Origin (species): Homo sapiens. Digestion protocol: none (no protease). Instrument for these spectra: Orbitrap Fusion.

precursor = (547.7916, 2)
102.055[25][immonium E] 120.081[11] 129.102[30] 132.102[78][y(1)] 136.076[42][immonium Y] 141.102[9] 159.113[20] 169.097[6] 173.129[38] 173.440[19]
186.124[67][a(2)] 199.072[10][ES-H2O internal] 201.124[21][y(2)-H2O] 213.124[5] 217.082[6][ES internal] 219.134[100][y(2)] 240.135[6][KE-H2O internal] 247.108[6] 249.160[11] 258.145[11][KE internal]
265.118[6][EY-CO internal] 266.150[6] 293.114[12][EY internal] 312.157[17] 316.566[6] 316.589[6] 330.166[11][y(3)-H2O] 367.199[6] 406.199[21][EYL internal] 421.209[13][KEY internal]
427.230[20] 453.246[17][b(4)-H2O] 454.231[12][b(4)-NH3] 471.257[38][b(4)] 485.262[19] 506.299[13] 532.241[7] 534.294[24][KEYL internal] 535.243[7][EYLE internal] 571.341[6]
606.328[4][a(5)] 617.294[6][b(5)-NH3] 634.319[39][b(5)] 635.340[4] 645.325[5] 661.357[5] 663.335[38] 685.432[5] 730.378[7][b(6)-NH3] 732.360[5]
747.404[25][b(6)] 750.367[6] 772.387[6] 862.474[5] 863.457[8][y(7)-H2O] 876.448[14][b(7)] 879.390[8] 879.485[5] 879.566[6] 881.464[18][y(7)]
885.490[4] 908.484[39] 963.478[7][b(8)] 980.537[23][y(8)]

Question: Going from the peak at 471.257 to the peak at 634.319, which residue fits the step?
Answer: The peaks are 163.062 apart, matching tyrosine (Y) with residue mass 163.063.

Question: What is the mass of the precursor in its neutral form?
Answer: From (m/z − 1.00728) × 2 we get 1093.569 Da.

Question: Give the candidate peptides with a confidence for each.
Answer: NVKEYLESL, very high, 99%

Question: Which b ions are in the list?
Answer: b4, b5, b6, b7 and b8.

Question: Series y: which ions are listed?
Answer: y1, y2, y7 and y8.

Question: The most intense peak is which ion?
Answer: The ion at m/z 219.134 is y(2), corresponding to the last 2 residues (SL), charge 1+.

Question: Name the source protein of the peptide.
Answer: Cell division cycle-associated 7-like protein (CDCA7L, Q96GN5), residues 438 to 446.